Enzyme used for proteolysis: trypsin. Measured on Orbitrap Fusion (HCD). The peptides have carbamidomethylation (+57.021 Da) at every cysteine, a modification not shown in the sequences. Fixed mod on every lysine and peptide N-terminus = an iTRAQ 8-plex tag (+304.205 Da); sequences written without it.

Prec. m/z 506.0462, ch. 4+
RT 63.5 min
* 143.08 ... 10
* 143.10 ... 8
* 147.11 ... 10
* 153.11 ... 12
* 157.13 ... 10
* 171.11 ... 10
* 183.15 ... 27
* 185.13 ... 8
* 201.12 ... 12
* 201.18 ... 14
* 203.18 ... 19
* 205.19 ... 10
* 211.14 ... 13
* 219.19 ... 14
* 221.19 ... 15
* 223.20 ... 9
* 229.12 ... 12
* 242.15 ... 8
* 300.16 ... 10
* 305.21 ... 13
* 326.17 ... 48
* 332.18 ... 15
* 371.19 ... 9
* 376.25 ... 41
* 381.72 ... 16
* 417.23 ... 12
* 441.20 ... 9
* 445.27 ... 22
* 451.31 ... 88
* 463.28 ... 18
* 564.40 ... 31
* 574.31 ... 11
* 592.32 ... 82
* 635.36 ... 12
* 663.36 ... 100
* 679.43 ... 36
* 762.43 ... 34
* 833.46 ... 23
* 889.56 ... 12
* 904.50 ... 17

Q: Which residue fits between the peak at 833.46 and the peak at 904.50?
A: The gap equals 71.04 and corresponds to alanine (A), which has a residue mass of 71.04.

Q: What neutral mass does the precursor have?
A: Applying (m/z − 1.00728) × 4 yields 2020.156 Da.

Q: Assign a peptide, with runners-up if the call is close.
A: ASEAVAALDPLDLK [99%]

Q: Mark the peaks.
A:
143.08,int(AA)
157.13,int(AL-CO)
171.11,int(AV)
183.15,int(PL-CO)
185.13,int(AL)
201.12,int(LD-CO)
211.14,int(PL)
229.12,int(LD)
242.15,int(AVA)
300.16,int(EAV)
326.17,int(LDP)
371.19,int(EAVA)
376.25,b1
441.20,int(DPLD)
445.27,b2-H2O
451.31,y1
463.28,b2
564.40,y2
574.31,b3-H2O
592.32,b3
635.36,a4
663.36,b4
679.43,y3
762.43,b5
833.46,b6
889.56,y5
904.50,b7

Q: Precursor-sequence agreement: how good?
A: The calculated m/z comes out at 506.0489, for an error of -5.4 ppm.

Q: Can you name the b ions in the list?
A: b1, b2, b3, b4, b5, b6 and b7.

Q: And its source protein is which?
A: Myomesin 2 (MYOM2, A0A8D1E6J6), residues 493 to 506 (not unique: other genes encoding it, 1).